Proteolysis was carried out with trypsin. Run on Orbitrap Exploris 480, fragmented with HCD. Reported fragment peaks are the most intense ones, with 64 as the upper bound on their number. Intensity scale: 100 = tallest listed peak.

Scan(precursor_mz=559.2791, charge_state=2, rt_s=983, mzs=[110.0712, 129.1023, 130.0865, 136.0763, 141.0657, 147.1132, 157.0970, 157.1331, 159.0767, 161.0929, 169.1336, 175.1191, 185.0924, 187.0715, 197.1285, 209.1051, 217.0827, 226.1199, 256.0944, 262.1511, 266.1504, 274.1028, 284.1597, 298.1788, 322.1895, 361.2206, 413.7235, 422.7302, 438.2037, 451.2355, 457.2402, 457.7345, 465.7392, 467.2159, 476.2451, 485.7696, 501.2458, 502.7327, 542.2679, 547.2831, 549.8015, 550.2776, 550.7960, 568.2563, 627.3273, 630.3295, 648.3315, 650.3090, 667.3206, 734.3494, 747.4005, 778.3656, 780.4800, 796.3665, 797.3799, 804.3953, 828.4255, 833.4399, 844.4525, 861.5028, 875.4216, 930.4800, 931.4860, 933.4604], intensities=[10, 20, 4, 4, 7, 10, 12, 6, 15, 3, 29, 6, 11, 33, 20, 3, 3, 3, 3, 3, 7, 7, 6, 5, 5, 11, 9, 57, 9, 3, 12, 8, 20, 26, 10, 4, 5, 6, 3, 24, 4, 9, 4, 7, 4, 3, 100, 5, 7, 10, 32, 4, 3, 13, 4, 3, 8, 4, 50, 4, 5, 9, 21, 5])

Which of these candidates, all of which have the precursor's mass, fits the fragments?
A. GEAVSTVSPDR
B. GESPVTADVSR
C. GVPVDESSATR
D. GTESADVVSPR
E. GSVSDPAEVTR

Answer B: GESPVTADVSR. The matched b and y ions number 4 for A, 12 for B, 3 for C, 2 for D and 1 for E.

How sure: very strong
Annotation: 175.1191 [y1]; 262.1511 [y2]; 361.2206 [y3]; 476.2451 [y4]; 547.2831 [y5]; 648.3315 [y6]; 747.4005 [y7]; 844.4525 [y8]; 422.7302 [y8++]; 931.4860 [y9]; 187.0715 [b2]; 274.1028 [b3]; 413.7235 [y8-H2O++]; 457.2402 [y9-H2O++]; 457.7345 [y9-NH3++]; 256.0944 [b3-H2O]; 159.0767 [a2]; 550.2776 [precursor-H2O++]; 157.0970 [int(SP-CO)]; 169.1336 [int(PV-CO)]; 185.0924 [int(SP)]; 197.1285 [int(PV)]; 217.0827 [int(ES)]; 266.1504 [int(SPV-H2O)]; 284.1597 [int(SPV)]; 298.1788 [int(PVT)]